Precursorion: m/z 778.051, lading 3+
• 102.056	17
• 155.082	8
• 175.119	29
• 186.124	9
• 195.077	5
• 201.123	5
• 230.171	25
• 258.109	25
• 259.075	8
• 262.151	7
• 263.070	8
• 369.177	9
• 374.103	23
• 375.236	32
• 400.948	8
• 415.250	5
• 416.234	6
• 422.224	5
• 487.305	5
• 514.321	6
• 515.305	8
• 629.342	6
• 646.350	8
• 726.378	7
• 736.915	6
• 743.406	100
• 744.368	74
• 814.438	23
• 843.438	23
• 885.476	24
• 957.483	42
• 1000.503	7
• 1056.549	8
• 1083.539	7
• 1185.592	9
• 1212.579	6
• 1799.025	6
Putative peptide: [+229.1629]-GQ[+0.9840]VGGDVNVEM[+15.9949]DAAPGVDLSR (confidence 0.90)
Elemental formula: C93[13C]4H159N26[15N]O37S; Calculated mass: 2331.1215 Da; Matched intensity: 87%; Cleavages seen: 16 of 20; Measured neutral mass: 2331.131 Da; Residues the ladder does not order: G1-Q2, G16-D18
Fragment assignments: 743.41 -> y7; 744.37 -> b6; 957.48 -> b8; 375.24 -> y3; 175.12 -> y1; 258.11 -> int. DAA; 230.17 -> whole tag; 885.48 -> y9; 843.44 -> b7; 814.44 -> y8; 102.06 -> imm(E); 369.18 -> int. PGVD; 1185.59 -> b10; 1056.55 -> b9; 646.35 -> y6; 263.07 -> int. M[+15.9949]D; 515.31 -> b3; 155.08 -> int. PG; 1000.50 -> y10; 726.38 -> y7-NH3; 1083.54 -> y11-CH4SO; 262.15 -> y2; 416.23 -> b2; 1212.58 -> y12-CH4SO; 629.34 -> b5; 201.12 -> int. LS; 487.31 -> a3

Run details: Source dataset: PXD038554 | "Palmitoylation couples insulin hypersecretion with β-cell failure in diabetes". Origin (species): Mus musculus. Sample conditions: material: pancreatic islets; extract: acyl-RAC palmitoylated protein enrichment. The proteins had been digested by trypsin. Instrument | Q Exactive HF.